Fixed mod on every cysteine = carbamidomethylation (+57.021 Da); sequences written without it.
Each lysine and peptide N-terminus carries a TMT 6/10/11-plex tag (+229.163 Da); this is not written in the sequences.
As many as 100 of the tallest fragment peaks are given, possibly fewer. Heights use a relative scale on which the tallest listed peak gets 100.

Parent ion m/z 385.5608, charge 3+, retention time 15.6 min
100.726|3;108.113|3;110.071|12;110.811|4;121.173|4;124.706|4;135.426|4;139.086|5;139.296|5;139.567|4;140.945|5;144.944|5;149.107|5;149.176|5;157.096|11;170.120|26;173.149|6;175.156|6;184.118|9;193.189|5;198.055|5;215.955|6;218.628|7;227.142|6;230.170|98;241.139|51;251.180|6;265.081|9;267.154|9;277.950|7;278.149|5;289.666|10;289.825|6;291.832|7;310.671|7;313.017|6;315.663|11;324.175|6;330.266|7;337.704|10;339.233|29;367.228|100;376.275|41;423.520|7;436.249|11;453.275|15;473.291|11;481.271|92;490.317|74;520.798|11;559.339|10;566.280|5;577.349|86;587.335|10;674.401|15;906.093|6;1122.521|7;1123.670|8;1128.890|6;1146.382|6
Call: NHPGGSK (favoured)
Matched peaks: y1 376.275; y4 577.349; y5 674.401; y5^2+ 337.704; b2 481.271; b2^2+ 241.139; b3^2+ 289.666; y4-H2O 559.339; a2 453.275; imm H 110.071; tag ion 230.170

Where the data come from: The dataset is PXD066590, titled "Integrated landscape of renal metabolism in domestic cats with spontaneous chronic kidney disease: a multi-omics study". Material from Felis catus was analysed. Sample conditions: material: kidney cortex. Digested with trypsin. Spectra from Orbitrap Fusion Lumos.